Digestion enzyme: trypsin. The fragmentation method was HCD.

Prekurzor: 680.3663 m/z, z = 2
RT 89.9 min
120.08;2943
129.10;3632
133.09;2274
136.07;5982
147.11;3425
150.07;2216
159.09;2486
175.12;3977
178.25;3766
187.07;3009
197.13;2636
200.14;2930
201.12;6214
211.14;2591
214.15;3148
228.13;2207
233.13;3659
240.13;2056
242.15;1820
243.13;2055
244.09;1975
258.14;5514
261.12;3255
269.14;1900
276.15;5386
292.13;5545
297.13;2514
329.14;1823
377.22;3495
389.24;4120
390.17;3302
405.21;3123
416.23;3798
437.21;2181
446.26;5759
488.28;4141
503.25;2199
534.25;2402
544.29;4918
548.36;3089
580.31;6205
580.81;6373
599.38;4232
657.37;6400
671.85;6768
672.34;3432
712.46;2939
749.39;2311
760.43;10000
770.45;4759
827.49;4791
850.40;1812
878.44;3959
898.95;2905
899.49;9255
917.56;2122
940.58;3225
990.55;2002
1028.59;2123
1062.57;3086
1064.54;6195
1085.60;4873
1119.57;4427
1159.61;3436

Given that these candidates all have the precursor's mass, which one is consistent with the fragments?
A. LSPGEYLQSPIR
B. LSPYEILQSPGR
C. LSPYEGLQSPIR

B: LSPYEILQSPGR. Count of matched b and y ions: 5 for A, 10 for B and 7 for C.

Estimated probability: 0.99
Ion assignments: Imm-Y = 136.07, y1 = 175.12, b2 = 201.12, y7-NH3^2 = 377.22, PYE internal = 390.17, y4 = 416.23, PYEI internal = 503.25, y5 = 544.29, y10^2 = 580.31, y10^2 iso1 = 580.81, y6 = 657.37, prec-NH3^2 = 671.85, y7 = 770.45, y8 = 899.49, y9 = 1062.57, y10 = 1159.61